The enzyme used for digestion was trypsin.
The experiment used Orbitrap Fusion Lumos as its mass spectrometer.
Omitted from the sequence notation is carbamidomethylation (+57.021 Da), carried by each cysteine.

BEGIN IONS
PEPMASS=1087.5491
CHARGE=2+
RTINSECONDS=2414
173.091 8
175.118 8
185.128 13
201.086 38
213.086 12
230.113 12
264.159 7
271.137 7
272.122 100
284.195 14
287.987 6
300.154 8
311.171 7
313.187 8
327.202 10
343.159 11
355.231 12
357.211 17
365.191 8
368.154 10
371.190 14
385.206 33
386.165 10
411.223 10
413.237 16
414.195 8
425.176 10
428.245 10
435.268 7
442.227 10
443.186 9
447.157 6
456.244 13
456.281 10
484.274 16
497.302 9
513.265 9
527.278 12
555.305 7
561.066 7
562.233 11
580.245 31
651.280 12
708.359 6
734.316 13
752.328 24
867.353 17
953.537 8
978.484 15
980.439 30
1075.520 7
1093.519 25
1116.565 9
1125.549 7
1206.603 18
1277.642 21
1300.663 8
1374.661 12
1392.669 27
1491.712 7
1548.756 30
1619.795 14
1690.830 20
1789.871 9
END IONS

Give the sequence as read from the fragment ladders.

Precursor at m/z 1087.5491 and 2+, hence neutral mass 2173.084 Da.

y series | from C-terminus | start H2O + H+ (19.018):
y ion 386.165: +367.147 = residues not identified by this step
y ion 443.186: +57.021 = G
y ion 580.245: +137.059 = H
y ion 651.280: +71.035 = A
y ion 752.328: +101.048 = T
y ion 867.353: +115.025 = D
y ion 980.439: +113.086 = L/I
y ion 1093.519: +113.080 = L/I
y ion 1206.603: +113.084 = L/I
y ion 1277.642: +71.039 = A
y ion 1392.669: +115.027 = D
y ion 1548.756: +156.087 = a gap that may be R, or G + V (this step gives no order)
y ion 1619.795: +71.039 = A
y ion 1690.830: +71.035 = A
How far from the last y ion to MH+? 483.26 = residues not identified by this step

b ladder from the N-terminus, baseline proton = 1.007:
b2 201.086: +200.079 = a gap that may be A + E (this step gives no order)
b3 272.122: +71.036 = A
b4 385.206: +113.084 = L/I
b5 484.274: +99.068 = V
b6 555.305: +71.031 = A

Sequence with mass gaps: [200.079]ALVAA[156.087]DALLLDTAHG[367.147]. Mass does not tell L from I, so L stands for either.

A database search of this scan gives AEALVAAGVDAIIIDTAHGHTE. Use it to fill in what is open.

AE weighs 200.080, for the gap of 200.079.
GV weighs 156.090, for the gap of 156.087.
HTE weighs 367.149, for the gap of 367.147.
Peptide mass: 2173.102 Da (calculated).

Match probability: 99%
Marked peaks:
- 272.122: b3
- 201.086: b2
- 385.206: b4
- 580.245: y5
- 1548.756: y15
- 980.439: y9
- 1392.669: y13
- 1093.519: y10
- 752.328: y7
- 1277.642: y12
- 1690.830: y17
- 1206.603: y11
- 357.211: a4
- 867.353: y8
- 413.237: internal-EALV
- 484.274: b5
- 1619.795: y16
- 284.195: internal-ALV
- 734.316: y7-H2O
- 185.128: internal-AL
- 651.280: y6
- 355.231: internal-ALVA
- 1374.661: y13-H2O
- 562.233: y5-H2O
- 343.159: internal-AGVD
- 368.154: y3-H2O
- 425.176: y4-H2O
- 386.165: y3
- 456.281: a5
- 443.186: y4
- 173.091: a2
- 300.154: internal-DAI
- 555.305: b6
- 1075.520: y10-H2O